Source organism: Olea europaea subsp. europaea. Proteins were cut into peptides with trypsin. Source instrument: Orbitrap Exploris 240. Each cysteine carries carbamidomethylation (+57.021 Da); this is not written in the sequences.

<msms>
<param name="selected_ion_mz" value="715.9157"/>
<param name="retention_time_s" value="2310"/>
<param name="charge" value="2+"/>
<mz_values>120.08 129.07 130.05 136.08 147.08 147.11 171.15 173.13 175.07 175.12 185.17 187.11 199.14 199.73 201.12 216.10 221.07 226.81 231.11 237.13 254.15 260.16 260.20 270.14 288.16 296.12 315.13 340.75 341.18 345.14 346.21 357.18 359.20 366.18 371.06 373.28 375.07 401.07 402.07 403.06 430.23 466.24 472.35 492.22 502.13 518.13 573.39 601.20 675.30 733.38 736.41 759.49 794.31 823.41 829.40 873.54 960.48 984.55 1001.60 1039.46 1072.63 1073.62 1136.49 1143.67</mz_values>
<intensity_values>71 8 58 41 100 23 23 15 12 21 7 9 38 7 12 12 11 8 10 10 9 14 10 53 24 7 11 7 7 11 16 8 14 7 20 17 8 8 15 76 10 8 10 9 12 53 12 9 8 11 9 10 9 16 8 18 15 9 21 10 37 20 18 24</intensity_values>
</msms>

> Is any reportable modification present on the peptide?
Modifications to report: none.

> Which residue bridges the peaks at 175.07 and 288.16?
gap=113.09; residue=leucine or isoleucine (L/I); residue mass=113.08

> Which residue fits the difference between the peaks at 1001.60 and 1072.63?
The observed gap, 71.03, agrees with the residue mass of alanine (A), 71.04.

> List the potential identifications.
SSLAAQNSVTVLLK
Confidence: 99%

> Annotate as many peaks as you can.
* 147.11 = y1
* 260.20 = y2
* 373.28 = y3
* 472.35 = y4
* 573.39 = y5
* 759.49 = y7
* 873.54 = y8
* 1001.60 = y9
* 1072.63 = y10
* 1143.67 = y11
* 175.07 = b2
* 288.16 = b3
* 359.20 = b4
* 430.23 = b5
* 270.14 = b3-H2O
* 341.18 = b4-H2O
* 147.08 = a2
* 260.16 = a3

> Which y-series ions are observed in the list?
y1, y2, y3, y4, y5, y7, y8, y9, y10 and y11.

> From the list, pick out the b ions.
b2, b3, b4 and b5.

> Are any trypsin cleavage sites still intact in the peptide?
No.